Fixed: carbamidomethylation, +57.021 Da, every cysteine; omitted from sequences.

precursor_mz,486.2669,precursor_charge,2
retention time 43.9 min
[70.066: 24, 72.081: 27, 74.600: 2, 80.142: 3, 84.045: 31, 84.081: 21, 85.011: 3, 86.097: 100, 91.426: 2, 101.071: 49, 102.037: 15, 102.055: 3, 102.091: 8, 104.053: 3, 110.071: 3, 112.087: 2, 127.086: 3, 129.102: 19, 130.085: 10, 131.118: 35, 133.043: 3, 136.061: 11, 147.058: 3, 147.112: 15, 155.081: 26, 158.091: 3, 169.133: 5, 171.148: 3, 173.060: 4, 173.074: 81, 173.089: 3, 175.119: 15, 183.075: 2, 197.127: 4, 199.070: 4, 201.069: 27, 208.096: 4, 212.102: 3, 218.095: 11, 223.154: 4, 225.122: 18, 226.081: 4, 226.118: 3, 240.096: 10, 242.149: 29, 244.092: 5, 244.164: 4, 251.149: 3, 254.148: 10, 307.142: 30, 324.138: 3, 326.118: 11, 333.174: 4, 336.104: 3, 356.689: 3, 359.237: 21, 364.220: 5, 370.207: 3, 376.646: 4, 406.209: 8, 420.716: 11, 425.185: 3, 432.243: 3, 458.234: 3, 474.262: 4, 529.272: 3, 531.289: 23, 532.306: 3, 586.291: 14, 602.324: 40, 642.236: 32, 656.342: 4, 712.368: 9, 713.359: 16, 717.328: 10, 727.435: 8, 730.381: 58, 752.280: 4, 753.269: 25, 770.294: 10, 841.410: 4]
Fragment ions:
Q-17 immonium 84.045
L/I immonium 86.097
Q immonium 101.071
R-17 immonium 112.087
y1-17 158.091
y1 175.119
b2-17 225.122
b2 242.149
int. AGD 244.092
y7-18(2+) 356.689
y3 359.237
b3 370.207
y8-18(2+) 420.716
y4 474.262
y5 531.289
y6 602.324
y7-18 712.368
y7-17 713.359
y7 730.381
y8-17 841.410
Likeliest peptide: LQQAGDALR
ID confidence: 99%
Modifications: none
Chemical formula: C40H70N14O14
Precursor error: -0.4 ppm
Share of listed intensity explained: 42%
Bonds covered: 6 of 8
Protein match: CS025 protein (C19orf25, H9FQC3)

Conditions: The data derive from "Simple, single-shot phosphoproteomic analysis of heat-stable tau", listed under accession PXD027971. Species listed for the study: Macaca mulatta and Rattus norvegicus. The sample: material: dorsolateral prefrontal cortex; time: 7 years of age; age group: young; extract: heat-stable fraction, total lysate (unenriched). Protein cleavage by trypsin. The peptides were measured on Q Exactive.